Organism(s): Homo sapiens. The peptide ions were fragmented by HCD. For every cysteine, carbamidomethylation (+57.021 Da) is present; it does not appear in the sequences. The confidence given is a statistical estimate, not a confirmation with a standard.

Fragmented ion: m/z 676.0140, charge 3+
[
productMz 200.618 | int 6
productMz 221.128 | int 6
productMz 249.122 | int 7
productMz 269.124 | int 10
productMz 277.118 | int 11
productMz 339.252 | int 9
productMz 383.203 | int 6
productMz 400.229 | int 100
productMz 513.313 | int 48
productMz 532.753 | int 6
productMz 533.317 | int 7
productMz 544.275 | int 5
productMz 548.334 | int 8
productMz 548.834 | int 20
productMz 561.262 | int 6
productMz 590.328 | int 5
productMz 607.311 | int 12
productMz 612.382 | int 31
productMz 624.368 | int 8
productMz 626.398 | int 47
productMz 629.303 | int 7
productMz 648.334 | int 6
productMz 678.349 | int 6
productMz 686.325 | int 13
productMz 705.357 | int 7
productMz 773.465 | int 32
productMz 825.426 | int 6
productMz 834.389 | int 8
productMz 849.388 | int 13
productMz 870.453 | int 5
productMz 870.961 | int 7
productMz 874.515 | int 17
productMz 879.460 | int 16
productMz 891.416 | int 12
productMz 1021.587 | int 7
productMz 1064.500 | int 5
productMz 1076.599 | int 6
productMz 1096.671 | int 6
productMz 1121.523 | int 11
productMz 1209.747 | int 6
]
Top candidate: [Carbamyl]-AGPPPIQDGEFTFLLPAGR
Estimated probability: 0.90
Modifications: carbamylation on the N-terminus
Calculated monoisotopic mass: 2025.0320 Da
Matched intensity: 59%
Backbone bonds with an ion: 7 of 18
From protein: Transmembrane emp24 domain-containing protein 1 (TMED1, Q13445)
Protein positions: 24-42
Protein's organism: Homo sapiens
Fragment annotation: y4 at 400.229; y4^2+ at 200.618; y5 +L at 513.313; y6 +L at 626.398; y7 +F at 773.465; y8 +T at 874.515; y9 +F at 1021.587; y16^2+ at 879.460; b3 +[Carbamyl]-AGP at 269.124; y4-NH3 at 383.203; y16-H2O^2+ at 870.453; int FT-CO at 221.128; int FT at 249.122; int EF at 277.118; int PPPIQD at 648.334; y16-H2O^2+ iso1 at 870.961